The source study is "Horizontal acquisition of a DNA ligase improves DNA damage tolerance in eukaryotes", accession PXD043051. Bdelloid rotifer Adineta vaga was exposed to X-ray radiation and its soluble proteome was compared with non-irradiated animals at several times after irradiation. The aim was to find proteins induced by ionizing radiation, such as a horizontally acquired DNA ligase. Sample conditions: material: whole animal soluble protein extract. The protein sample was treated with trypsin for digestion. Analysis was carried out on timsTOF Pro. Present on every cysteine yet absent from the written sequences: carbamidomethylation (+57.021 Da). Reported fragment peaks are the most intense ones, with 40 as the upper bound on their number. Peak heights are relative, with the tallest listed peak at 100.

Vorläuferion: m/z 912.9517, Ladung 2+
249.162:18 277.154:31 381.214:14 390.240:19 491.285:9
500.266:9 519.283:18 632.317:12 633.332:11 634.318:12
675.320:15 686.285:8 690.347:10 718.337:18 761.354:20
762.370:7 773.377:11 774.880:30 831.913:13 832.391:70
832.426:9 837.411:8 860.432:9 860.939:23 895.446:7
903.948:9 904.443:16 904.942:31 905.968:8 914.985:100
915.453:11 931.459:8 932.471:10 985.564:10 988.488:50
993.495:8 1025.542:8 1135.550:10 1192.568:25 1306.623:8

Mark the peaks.
m/z 381.21: y3 +YAK
m/z 632.32: y5 +NH
m/z 761.35: y6 +E
m/z 832.39: y7 +A
m/z 931.46: y8 +V
m/z 988.49: y9 +G
m/z 1135.55: y10 +F
m/z 1192.57: y11 +G
m/z 1306.62: y12 +N
m/z 718.34: y13^2+ +E
m/z 774.88: y14^2+ +I
m/z 277.15: b2 +YI
m/z 390.24: b3 +I
m/z 519.28: b4 +E
m/z 633.33: b5 +N
m/z 690.35: b6 +G
m/z 837.41: b7 +F
m/z 993.50: b9 +GV
m/z 500.27: y4-18
m/z 249.16: a2
m/z 491.29: a4
m/z 903.95: precursor-18^2+
m/z 904.44: precursor-17^2+
m/z 904.94: precursor-17^2+ isotope

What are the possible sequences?
- YIIENGFGVAENHYAK, 99%

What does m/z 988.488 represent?
m/z 988.488 corresponds to y9, i.e. the last 9 residues (GVAENHYAK), charge 1+.

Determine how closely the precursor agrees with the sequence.
The deviation from the calculated m/z of 912.9494 is +2.5 ppm.

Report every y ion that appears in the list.
y3, y5, y6, y7, y8, y9, y10, y11, y12, y13 and y14.

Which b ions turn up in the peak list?
b2, b3, b4, b5, b6, b7 and b9.